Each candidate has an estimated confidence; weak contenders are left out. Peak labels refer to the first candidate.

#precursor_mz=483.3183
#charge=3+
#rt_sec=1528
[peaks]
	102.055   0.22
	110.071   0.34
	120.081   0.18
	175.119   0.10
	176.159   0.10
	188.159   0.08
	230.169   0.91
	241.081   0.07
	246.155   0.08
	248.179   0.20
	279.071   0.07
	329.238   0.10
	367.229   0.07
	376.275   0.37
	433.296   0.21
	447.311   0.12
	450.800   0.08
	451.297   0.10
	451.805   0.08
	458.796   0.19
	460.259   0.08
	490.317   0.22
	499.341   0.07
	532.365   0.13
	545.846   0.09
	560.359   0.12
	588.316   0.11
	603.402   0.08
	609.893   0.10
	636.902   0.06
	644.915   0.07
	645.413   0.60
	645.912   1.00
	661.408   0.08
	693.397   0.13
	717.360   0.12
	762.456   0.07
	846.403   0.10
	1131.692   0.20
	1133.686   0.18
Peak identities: 376.275 [y1 +K(tmt)]; 433.296 [y2 +G]; 532.365 [y3 +V]; 661.408 [y4 +E]; 762.456 [y5 +T]; 560.359 [y6²⁺ +K(tmt)]; 329.238 [b1 +(tmt)-V]; 458.796 [b4²⁺ +K(tmt)TE]; 102.055 [Imm-E]; 230.169 [tag ion]
Best hit: (tmt)-VK(tmt)TEVGK(tmt)
Confidence in the match: very strong
Elemental formula: C57[13C]12H121N12[15N]3O17
Precursor mass error: -3.3 ppm
Explained intensity: 33%
Observed mass: 1446.933 Da
Stretches of unproven order: none

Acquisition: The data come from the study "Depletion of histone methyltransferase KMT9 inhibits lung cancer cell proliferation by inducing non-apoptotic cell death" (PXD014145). Sample species: Homo sapiens. Experimental condition: strain: A549; material: cells; time: 3 days after transfection; medium: DMEM with 10% fetal calf serum; mixed conditions: siControl and siKMT9alpha knock-down, 4 replicates each. Protease for the digest: trypsin. Spectra from Q Exactive, fragmentation method HCD.